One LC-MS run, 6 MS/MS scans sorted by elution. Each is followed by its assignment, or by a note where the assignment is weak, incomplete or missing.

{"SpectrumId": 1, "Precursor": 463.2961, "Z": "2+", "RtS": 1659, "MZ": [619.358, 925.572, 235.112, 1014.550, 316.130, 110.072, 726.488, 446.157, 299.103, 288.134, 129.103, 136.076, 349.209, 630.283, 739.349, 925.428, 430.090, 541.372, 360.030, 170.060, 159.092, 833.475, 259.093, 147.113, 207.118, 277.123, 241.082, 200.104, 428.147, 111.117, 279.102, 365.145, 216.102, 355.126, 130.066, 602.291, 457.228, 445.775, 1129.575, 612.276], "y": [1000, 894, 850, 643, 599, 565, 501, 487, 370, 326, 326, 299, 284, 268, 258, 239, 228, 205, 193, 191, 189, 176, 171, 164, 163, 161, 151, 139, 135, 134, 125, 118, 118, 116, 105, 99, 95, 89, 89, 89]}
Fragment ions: y1 = 147.113 | y5 = 541.372 | y7 = 726.488 | b2 = 200.104 | y1-H2O = 129.103
Match: AQGKPLALK (about even, 45%)
Neutral mass: 924.578 Da

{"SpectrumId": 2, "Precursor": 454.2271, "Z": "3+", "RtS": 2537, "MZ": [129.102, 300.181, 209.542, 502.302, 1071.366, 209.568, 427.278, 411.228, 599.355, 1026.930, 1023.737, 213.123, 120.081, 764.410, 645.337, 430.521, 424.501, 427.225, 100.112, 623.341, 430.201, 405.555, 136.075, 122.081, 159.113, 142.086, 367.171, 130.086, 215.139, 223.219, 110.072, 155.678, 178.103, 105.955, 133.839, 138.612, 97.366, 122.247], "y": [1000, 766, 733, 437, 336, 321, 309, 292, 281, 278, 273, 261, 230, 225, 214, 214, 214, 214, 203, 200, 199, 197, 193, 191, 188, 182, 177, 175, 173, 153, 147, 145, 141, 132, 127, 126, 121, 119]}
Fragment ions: -
Match: no peptide assigned
Neutral mass: 1359.659 Da

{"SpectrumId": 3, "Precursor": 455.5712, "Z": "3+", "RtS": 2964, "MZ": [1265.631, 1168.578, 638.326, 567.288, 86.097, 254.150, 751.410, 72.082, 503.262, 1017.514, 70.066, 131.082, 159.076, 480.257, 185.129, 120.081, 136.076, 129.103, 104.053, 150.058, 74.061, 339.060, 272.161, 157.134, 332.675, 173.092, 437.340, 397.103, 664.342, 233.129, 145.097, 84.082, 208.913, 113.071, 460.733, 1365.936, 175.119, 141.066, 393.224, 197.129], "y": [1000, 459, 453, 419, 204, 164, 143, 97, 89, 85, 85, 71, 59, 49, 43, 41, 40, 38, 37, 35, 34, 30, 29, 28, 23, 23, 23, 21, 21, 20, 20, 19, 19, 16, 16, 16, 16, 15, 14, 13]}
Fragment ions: -
Match: not identified
Neutral mass: 1363.692 Da

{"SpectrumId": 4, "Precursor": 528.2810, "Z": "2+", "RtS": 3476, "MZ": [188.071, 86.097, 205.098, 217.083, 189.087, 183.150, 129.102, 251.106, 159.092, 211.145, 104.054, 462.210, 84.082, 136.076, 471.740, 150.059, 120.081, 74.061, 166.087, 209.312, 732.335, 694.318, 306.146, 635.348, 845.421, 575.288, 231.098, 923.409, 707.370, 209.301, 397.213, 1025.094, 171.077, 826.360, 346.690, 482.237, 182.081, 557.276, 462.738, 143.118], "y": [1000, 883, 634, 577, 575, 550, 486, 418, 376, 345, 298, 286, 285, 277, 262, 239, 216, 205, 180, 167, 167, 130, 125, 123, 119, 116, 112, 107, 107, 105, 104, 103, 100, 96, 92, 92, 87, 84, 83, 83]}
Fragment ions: y1 = 150.059 | y2 = 251.106 | y7 = 732.335 | y8 = 845.421 | y9++ = 471.740 | b2 = 211.145 | b6 = 635.348 | y9-H2O++ = 462.738 | a2 = 183.150 | immonium T = 74.061 | immonium L/I = 86.097 | immonium M = 104.054
Match: LPISSHVATM (almost certain, 98%)
Modified residues: none
Neutral mass: 1054.547 Da

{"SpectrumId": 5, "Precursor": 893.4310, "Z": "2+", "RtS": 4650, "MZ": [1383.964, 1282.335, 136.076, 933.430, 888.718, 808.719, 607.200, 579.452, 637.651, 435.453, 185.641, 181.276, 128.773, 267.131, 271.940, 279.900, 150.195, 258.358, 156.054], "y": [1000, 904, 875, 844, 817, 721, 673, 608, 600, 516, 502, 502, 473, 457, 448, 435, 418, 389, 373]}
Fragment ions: -
Match: not identified
Neutral mass: 1784.847 Da

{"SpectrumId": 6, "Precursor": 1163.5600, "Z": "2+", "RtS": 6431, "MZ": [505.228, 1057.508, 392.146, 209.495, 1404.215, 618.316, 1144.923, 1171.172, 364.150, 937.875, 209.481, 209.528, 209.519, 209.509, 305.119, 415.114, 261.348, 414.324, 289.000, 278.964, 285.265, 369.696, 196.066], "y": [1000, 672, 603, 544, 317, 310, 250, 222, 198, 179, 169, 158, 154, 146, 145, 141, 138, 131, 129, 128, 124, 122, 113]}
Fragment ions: -
Match: not identified
Neutral mass: 2325.105 Da

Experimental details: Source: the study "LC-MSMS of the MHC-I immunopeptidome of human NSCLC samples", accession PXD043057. This sample is of Homo sapiens origin. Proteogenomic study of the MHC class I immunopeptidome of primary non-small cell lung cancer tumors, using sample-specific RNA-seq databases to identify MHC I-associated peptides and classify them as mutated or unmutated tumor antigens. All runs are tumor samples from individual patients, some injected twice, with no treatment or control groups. The peptides went into the measurement without being digested by a protease. The measurements were made on orbitrap.